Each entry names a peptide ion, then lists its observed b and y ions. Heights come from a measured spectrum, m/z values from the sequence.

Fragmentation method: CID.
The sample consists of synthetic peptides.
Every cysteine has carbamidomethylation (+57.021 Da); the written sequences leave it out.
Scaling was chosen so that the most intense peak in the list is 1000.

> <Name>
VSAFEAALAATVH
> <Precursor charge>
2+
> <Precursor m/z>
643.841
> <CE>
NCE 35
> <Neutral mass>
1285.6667
| mass/charge | norm. int. | Annotation |
| --- | --- | --- |
| 187.108 | 10 | b2 |
| 255.145 | 49 | y2 |
| 258.145 | 29 | b3 |
| 306.179 | 17 | y6++ |
| 356.193 | 515 | y3 |
| 377.216 | 86 | y8++ |
| 405.213 | 63 | b4 |
| 427.230 | 1000 | y4 |
| 441.738 | 15 | y9++ |
| 498.267 | 916 | y5 |
| 515.272 | 23 | y10++ |
| 534.256 | 169 | b5 |
| 550.790 | 60 | y11++ |
| 594.306 | 19 | y12++ |
| 605.293 | 227 | b6 |
| 611.351 | 566 | y6 |
| 676.330 | 219 | b7 |
| 682.388 | 460 | y7 |
| 753.425 | 532 | y8 |
| 789.414 | 577 | b8 |
| 860.451 | 750 | b9 |
| 882.468 | 365 | y9 |
| 931.488 | 542 | b10 |
| 1029.536 | 177 | y10 |
| 1032.536 | 42 | b11 |
| 1100.573 | 128 | y11 |
| 1131.604 | 15 | b12 |
| 1187.605 | 23 | y12 |

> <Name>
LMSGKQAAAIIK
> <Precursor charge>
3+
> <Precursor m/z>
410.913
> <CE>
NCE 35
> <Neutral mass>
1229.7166
| mass/charge | norm. int. | Annotation |
| --- | --- | --- |
| 147.113 | 5 | y1 |
| 187.144 | 1 | y3++ |
| 222.663 | 2 | y4++ |
| 245.132 | 128 | b2 |
| 258.181 | 8 | y5++ |
| 259.144 | 3 | b5++ |
| 260.197 | 8 | y2 |
| 293.700 | 3 | y6++ |
| 323.173 | 3 | b6++ |
| 332.164 | 9 | b3 |
| 357.729 | 19 | y7++ |
| 358.692 | 12 | b7++ |
| 373.281 | 23 | y3 |
| 389.185 | 24 | b4 |
| 394.210 | 18 | b8++ |
| 421.777 | 9 | y8++ |
| 429.729 | 5 | b9++ |
| 444.318 | 46 | y4 |
| 450.287 | 25 | y9++ |
| 486.271 | 17 | b10++ |
| 493.803 | 1000 | y10++ |
| 515.355 | 25 | y5 |
| 517.280 | 14 | b5 |
| 542.813 | 10 | b11++ |
| 559.324 | 227 | y11++ |
| 586.392 | 16 | y6 |
| 645.339 | 2 | b6 |
| 714.451 | 6 | y7 |
| 716.376 | 4 | b7 |
| 787.413 | 2 | b8 |
| 842.546 | 1 | y8 |
| 858.450 | 2 | b9 |
| 971.534 | 1 | b10 |
| 986.599 | 1 | y10 |

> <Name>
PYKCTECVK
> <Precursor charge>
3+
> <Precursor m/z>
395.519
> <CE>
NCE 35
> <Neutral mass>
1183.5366
| mass/charge | norm. int. | Annotation |
| --- | --- | --- |
| 136.075 | 15 | imm(Y) |
| 147.113 | 59 | y1 |
| 195.113 | 13 | b3++ |
| 203.610 | 14 | y3++ |
| 246.181 | 33 | y2 |
| 261.123 | 57 | b2 |
| 268.131 | 3 | y4++ |
| 275.128 | 43 | b4++ |
| 318.655 | 20 | y5++ |
| 325.652 | 27 | b5++ |
| 389.218 | 886 | b3 |
| 398.670 | 13 | y6++ |
| 406.212 | 107 | y3 |
| 462.717 | 197 | y7++ |
| 470.189 | 66 | b7++ |
| 519.723 | 96 | b8++ |
| 535.254 | 147 | y4 |
| 544.249 | 1000 | y8++ |
| 549.249 | 20 | b4 |
| 636.302 | 68 | y5 |
| 650.297 | 11 | b5 |
| 779.339 | 18 | b6 |
| 796.333 | 113 | y6 |
| 924.428 | 1 | y7 |
| 939.370 | 9 | b7 |

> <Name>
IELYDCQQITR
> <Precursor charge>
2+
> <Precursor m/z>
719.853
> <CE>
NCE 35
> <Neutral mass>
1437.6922
| mass/charge | norm. int. | Annotation |
| --- | --- | --- |
| 243.134 | 652 | b2 |
| 276.167 | 490 | y2 |
| 356.218 | 499 | b3 |
| 389.251 | 410 | y3 |
| 403.203 | 37 | y6++ |
| 460.716 | 94 | y7++ |
| 517.309 | 378 | y4 |
| 519.281 | 246 | b4 |
| 598.790 | 529 | y9++ |
| 634.308 | 346 | b5 |
| 645.368 | 339 | y5 |
| 663.311 | 64 | y10++ |
| 794.339 | 93 | b6 |
| 805.398 | 494 | y6 |
| 920.425 | 1000 | y7 |
| 922.398 | 894 | b7 |
| 1050.456 | 107 | b8 |
| 1083.489 | 550 | y8 |
| 1163.540 | 126 | b9 |
| 1196.573 | 218 | y9 |
| 1264.588 | 61 | b10 |
| 1325.615 | 4 | y10 |

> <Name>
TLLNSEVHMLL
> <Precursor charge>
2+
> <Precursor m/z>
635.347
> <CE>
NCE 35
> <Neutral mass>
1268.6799
| mass/charge | norm. int. | Annotation |
| --- | --- | --- |
| 215.139 | 163 | b2 |
| 245.186 | 57 | y2 |
| 306.681 | 1 | y5++ |
| 328.223 | 53 | b3 |
| 371.202 | 7 | y6++ |
| 376.226 | 30 | y3 |
| 442.266 | 65 | b4 |
| 447.738 | 36 | b8++ |
| 513.258 | 580 | b9++ |
| 513.285 | 580 | y4 |
| 528.281 | 166 | y9++ |
| 529.298 | 88 | b5 |
| 569.800 | 1000 | b10++ |
| 584.823 | 115 | y10++ |
| 612.354 | 275 | y5 |
| 658.341 | 25 | b6 |
| 741.396 | 75 | y6 |
| 757.409 | 39 | b7 |
| 828.428 | 130 | y7 |
| 894.468 | 69 | b8 |
| 942.471 | 217 | y8 |
| 1025.508 | 193 | b9 |
| 1055.555 | 303 | y9 |
| 1138.593 | 83 | b10 |
| 1168.639 | 2 | y10 |

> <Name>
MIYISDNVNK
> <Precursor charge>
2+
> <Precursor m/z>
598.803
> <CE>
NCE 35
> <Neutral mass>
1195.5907
| mass/charge | norm. int. | Annotation |
| --- | --- | --- |
| 245.132 | 255 | b2 |
| 261.156 | 40 | y2 |
| 295.151 | 1 | y5++ |
| 360.224 | 15 | y3 |
| 395.209 | 1 | y7++ |
| 408.195 | 298 | b3 |
| 474.267 | 44 | y4 |
| 476.740 | 156 | y8++ |
| 521.279 | 157 | b4 |
| 533.282 | 31 | y9++ |
| 589.294 | 188 | y5 |
| 608.311 | 22 | b5 |
| 676.326 | 532 | y6 |
| 723.338 | 26 | b6 |
| 789.410 | 318 | y7 |
| 837.381 | 13 | b7 |
| 936.450 | 59 | b8 |
| 952.473 | 1000 | y8 |
| 1050.492 | 50 | b9 |
| 1065.557 | 41 | y9 |

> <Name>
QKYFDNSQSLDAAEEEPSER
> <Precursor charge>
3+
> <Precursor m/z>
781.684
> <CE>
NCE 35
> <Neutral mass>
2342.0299
| mass/charge | norm. int. | Annotation |
| --- | --- | --- |
| 244.627 | 10 | y4++ |
| 257.161 | 6 | b2 |
| 284.150 | 7 | b4++ |
| 304.162 | 14 | y2 |
| 309.148 | 4 | y5++ |
| 391.194 | 26 | y3 |
| 420.224 | 26 | b3 |
| 473.709 | 19 | y8++ |
| 488.246 | 1000 | y4 |
| 509.228 | 42 | y9++ |
| 549.746 | 16 | b9++ |
| 566.741 | 16 | y10++ |
| 567.293 | 22 | b4 |
| 606.288 | 55 | b10++ |
| 617.289 | 648 | y5 |
| 623.283 | 13 | y11++ |
| 663.802 | 289 | b11++ |
| 682.320 | 66 | b5 |
| 699.320 | 216 | b12++ |
| 734.839 | 316 | b13++ |
| 746.332 | 606 | y6 |
| 774.345 | 2 | y14++ |
| 796.362 | 17 | b6 |
| 799.360 | 167 | b14++ |
| 831.366 | 29 | y15++ |
| 863.881 | 252 | b15++ |
| 875.374 | 689 | y7 |
| 883.394 | 19 | b7 |
| 888.880 | 21 | y16++ |
| 928.403 | 802 | b16++ |
| 946.411 | 469 | y8 |
| 962.414 | 7 | y17++ |
| 976.929 | 34 | b17++ |
| 1011.453 | 51 | b8 |
| 1017.448 | 172 | y9 |
| 1043.945 | 18 | y18++ |
| 1084.966 | 52 | b19++ |
| 1098.485 | 16 | b9 |
| 1132.475 | 276 | y10 |
| 1211.569 | 47 | b10 |
| 1245.559 | 22 | y11 |
| 1326.596 | 20 | b11 |
| 1332.591 | 37 | y12 |
| 1397.633 | 23 | b12 |
| 1468.670 | 11 | b13 |

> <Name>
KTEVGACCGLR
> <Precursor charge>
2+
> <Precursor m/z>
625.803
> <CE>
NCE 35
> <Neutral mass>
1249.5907
| mass/charge | norm. int. | Annotation |
| --- | --- | --- |
| 175.119 | 1 | y1 |
| 230.150 | 54 | b2 |
| 258.145 | 7 | b5++ |
| 288.203 | 12 | y2 |
| 333.147 | 3 | y5++ |
| 345.224 | 29 | y3 |
| 359.193 | 45 | b3 |
| 368.665 | 2 | y6++ |
| 397.176 | 13 | y7++ |
| 446.710 | 40 | y8++ |
| 458.261 | 95 | b4 |
| 482.205 | 2 | b9++ |
| 505.255 | 92 | y4 |
| 511.231 | 11 | y9++ |
| 515.282 | 42 | b5 |
| 538.747 | 5 | b10++ |
| 561.755 | 70 | y10++ |
| 586.320 | 80 | b6 |
| 665.286 | 160 | y5 |
| 736.323 | 157 | y6 |
| 746.350 | 19 | b7 |
| 793.344 | 1000 | y7 |
| 892.413 | 492 | y8 |
| 906.381 | 19 | b8 |
| 963.402 | 20 | b9 |
| 1021.455 | 479 | y9 |
| 1076.486 | 65 | b10 |
| 1122.503 | 608 | y10 |

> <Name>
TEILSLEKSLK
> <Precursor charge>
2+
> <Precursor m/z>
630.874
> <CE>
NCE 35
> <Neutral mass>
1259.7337
| mass/charge | norm. int. | Annotation |
| --- | --- | --- |
| 231.098 | 873 | b2 |
| 260.197 | 150 | y2 |
| 344.182 | 615 | b3 |
| 347.229 | 323 | y3 |
| 359.229 | 46 | y6++ |
| 402.745 | 102 | y7++ |
| 457.266 | 256 | b4 |
| 459.287 | 135 | y8++ |
| 475.324 | 399 | y4 |
| 501.279 | 184 | b9++ |
| 544.298 | 142 | b5 |
| 580.350 | 167 | y10++ |
| 604.366 | 955 | y5 |
| 657.382 | 124 | b6 |
| 717.451 | 262 | y6 |
| 786.424 | 170 | b7 |
| 804.483 | 1000 | y7 |
| 914.519 | 221 | b8 |
| 917.567 | 450 | y8 |
| 1001.551 | 115 | b9 |
| 1030.651 | 141 | y9 |
| 1114.635 | 29 | b10 |
| 1159.693 | 29 | y10 |

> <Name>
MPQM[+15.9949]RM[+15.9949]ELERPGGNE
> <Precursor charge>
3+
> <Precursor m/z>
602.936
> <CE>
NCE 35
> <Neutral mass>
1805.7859
| mass/charge | norm. int. | Annotation |
| --- | --- | --- |
| 229.101 | 18 | b2 |
| 262.103 | 9 | y2 |
| 315.154 | 5 | y6++ |
| 319.125 | 2 | y3 |
| 330.651 | 17 | b5++ |
| 357.159 | 27 | b3 |
| 376.146 | 4 | y4 |
| 379.675 | 6 | y7++ |
| 404.169 | 27 | b6++ |
| 468.690 | 75 | b7++ |
| 473.199 | 68 | y5 |
| 504.194 | 39 | b4 |
| 525.232 | 91 | b8++ |
| 574.256 | 17 | y10++ |
| 589.754 | 20 | b9++ |
| 629.300 | 51 | y6 |
| 652.307 | 58 | y11++ |
| 660.296 | 12 | b5 |
| 667.804 | 65 | b10++ |
| 716.331 | 48 | b11++ |
| 725.824 | 161 | y12++ |
| 744.841 | 23 | b12++ |
| 758.343 | 239 | y7 |
| 773.352 | 68 | b13++ |
| 789.854 | 373 | y13++ |
| 807.331 | 102 | b6 |
| 830.374 | 296 | b14++ |
| 838.380 | 1000 | y14++ |
| 871.427 | 87 | y8 |
| 936.374 | 6 | b7 |
| 1000.469 | 19 | y9 |
| 1049.458 | 2 | b8 |
| 1147.505 | 3 | y10 |
| 1178.500 | 1 | b9 |

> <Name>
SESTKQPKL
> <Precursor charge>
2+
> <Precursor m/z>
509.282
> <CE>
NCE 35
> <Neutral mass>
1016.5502
| mass/charge | norm. int. | Annotation |
| --- | --- | --- |
| 217.082 | 482 | b2 |
| 243.158 | 21 | y4++ |
| 260.197 | 72 | y2 |
| 267.132 | 1 | b5++ |
| 304.114 | 73 | b3 |
| 307.205 | 21 | y5++ |
| 357.250 | 460 | y3 |
| 379.688 | 12 | b7++ |
| 401.245 | 1000 | y7++ |
| 405.162 | 36 | b4 |
| 443.735 | 223 | b8++ |
| 465.766 | 62 | y8++ |
| 485.308 | 119 | y4 |
| 533.257 | 102 | b5 |
| 613.403 | 198 | y5 |
| 661.315 | 480 | b6 |
| 714.451 | 232 | y6 |
| 758.368 | 62 | b7 |
| 801.483 | 702 | y7 |
| 886.463 | 35 | b8 |
| 930.525 | 4 | y8 |

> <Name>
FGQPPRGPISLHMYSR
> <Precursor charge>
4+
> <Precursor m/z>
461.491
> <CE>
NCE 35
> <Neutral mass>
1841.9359
| mass/charge | norm. int. | Annotation |
| --- | --- | --- |
| 131.579 | 1 | y2++ |
| 175.119 | 3 | y1 |
| 205.097 | 37 | b2 |
| 213.111 | 2 | y3++ |
| 231.776 | 2 | y5+++ |
| 262.151 | 5 | y2 |
| 278.631 | 3 | y4++ |
| 298.481 | 3 | y7+++ |
| 333.156 | 46 | b3 |
| 336.176 | 1 | y8+++ |
| 342.185 | 3 | b6++ |
| 347.160 | 40 | y5++ |
| 419.222 | 8 | b8++ |
| 425.214 | 35 | y3 |
| 429.903 | 31 | b12+++ |
| 430.208 | 17 | b4 |
| 439.568 | 21 | y11+++ |
| 447.219 | 56 | y7++ |
| 471.919 | 8 | y12+++ |
| 473.584 | 4 | b13+++ |
| 504.270 | 1000 | y13+++ |
| 519.280 | 14 | b10++ |
| 527.261 | 9 | b5 |
| 527.938 | 4 | b14+++ |
| 546.956 | 151 | y14+++ |
| 552.287 | 3 | y9++ |
| 556.255 | 49 | y4 |
| 556.949 | 11 | b15+++ |
| 565.963 | 746 | y15+++ |
| 580.798 | 8 | y10++ |
| 644.352 | 10 | b12++ |
| 683.362 | 2 | b6 |
| 693.314 | 12 | y5 |
| 707.375 | 7 | y12++ |
| 740.384 | 1 | b7 |
| 755.901 | 55 | y13++ |
| 791.403 | 1 | b14++ |
| 806.398 | 1 | y6 |
| 848.441 | 1 | y15++ |
| 893.430 | 2 | y7 |
| 950.521 | 1 | b9 |
| 1006.514 | 1 | y8 |
| 1037.553 | 2 | b10 |
| 1103.567 | 1 | y9 |
| 1150.637 | 1 | b11 |

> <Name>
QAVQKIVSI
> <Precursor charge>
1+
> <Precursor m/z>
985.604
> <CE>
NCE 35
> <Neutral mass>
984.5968
| mass/charge | norm. int. | Annotation |
| --- | --- | --- |
| 299.171 | 31 | b3 |
| 318.202 | 5 | y3 |
| 427.230 | 75 | b4 |
| 431.286 | 2 | y4 |
| 555.325 | 115 | b5 |
| 559.381 | 103 | y5 |
| 668.409 | 415 | b6 |
| 687.440 | 106 | y6 |
| 767.477 | 1000 | b7 |
| 786.508 | 49 | y7 |
| 854.509 | 421 | b8 |
| 857.545 | 10 | y8 |

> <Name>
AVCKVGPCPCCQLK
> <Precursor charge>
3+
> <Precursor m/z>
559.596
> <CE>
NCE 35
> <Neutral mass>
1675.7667
| mass/charge | norm. int. | Annotation |
| --- | --- | --- |
| 171.113 | 30 | b2 |
| 230.123 | 1 | b4++ |
| 260.197 | 4 | y2 |
| 308.168 | 1 | b6++ |
| 331.143 | 39 | b3 |
| 388.255 | 4 | y3 |
| 403.188 | 62 | y6++ |
| 436.710 | 58 | b8++ |
| 459.238 | 12 | b4 |
| 483.204 | 3 | y7++ |
| 485.236 | 3 | b9++ |
| 531.730 | 58 | y8++ |
| 548.286 | 6 | y4 |
| 565.251 | 1 | b10++ |
| 609.775 | 31 | y10++ |
| 615.328 | 15 | b6 |
| 673.823 | 86 | y11++ |
| 708.317 | 173 | y5 |
| 709.296 | 62 | b12++ |
| 712.381 | 2 | b7 |
| 753.838 | 1000 | y12++ |
| 765.838 | 20 | b13++ |
| 803.372 | 7 | y13++ |
| 805.370 | 130 | y6 |
| 872.412 | 24 | b8 |
| 965.400 | 3 | y7 |
| 1062.453 | 1 | y8 |
| 1119.474 | 1 | y9 |
| 1218.543 | 1 | y10 |
| 1289.526 | 1 | b11 |